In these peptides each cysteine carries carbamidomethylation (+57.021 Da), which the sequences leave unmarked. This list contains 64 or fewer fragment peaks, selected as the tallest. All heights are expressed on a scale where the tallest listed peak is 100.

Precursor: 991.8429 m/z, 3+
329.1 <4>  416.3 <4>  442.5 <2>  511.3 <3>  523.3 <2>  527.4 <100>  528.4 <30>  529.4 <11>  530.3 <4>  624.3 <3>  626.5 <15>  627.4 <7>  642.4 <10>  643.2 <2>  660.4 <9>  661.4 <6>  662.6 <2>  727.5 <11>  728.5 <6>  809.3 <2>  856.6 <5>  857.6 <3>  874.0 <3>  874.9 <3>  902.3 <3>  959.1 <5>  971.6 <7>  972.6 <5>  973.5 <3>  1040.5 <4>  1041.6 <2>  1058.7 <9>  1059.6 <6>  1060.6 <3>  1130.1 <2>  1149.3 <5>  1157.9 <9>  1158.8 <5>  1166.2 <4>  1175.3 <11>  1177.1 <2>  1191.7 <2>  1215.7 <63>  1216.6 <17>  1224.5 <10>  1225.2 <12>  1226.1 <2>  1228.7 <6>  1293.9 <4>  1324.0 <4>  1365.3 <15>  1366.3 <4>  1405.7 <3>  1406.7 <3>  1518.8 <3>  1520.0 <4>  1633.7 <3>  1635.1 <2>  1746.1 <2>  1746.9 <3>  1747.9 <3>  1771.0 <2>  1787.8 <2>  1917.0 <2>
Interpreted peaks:
| m/z | ion |
|---|---|
| 527.4 | y5+ |
| 626.5 | y6+ +V |
| 727.5 | y7+ +T |
| 856.6 | y8+ +E |
| 971.6 | y9+ +D |
| 1058.7 | y10+ +S |
| 1228.7 | y12+ +GI |
| 1157.9 | y22++ |
| 329.1 | b4+ |
| 660.4 | b7+ +ISM |
| 1191.7 | b12+ |
| 1405.7 | b14+ +TI |
| 1518.8 | b15+ +L |
| 1224.5 | b24++ |
| 1040.5 | y10-H2O+ |
| 511.3 | b6-H2O+ |
| 642.4 | b7-H2O+ |
| 528.4 | y5+ isotope |
| 627.4 | y6+ isotope |
| 643.2 | b7-H2O+ isotope |
| 857.6 | y8+ isotope |
| 972.6 | y9+ isotope |
| 1520.0 | b15+ isotope |
Rank 1: SGAIISMPGMMDTILNLGISDETVPAIAR (0.99)
Modifications: none | Error: +1.6 ppm | Share of listed intensity explained: 52% | Order not shown by the fragments: S1-I4, I5-M7, P8-D12, T13-I14, N16-L17, G18-I19, P25-R29

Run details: Organism of origin: Cutibacterium granulosum DSM 20700. The protein sample was treated with trypsin for digestion. Spectra from Orbitrap Fusion Lumos, fragmentation method CID. Fragment m/z values are accurate only to about 0.5.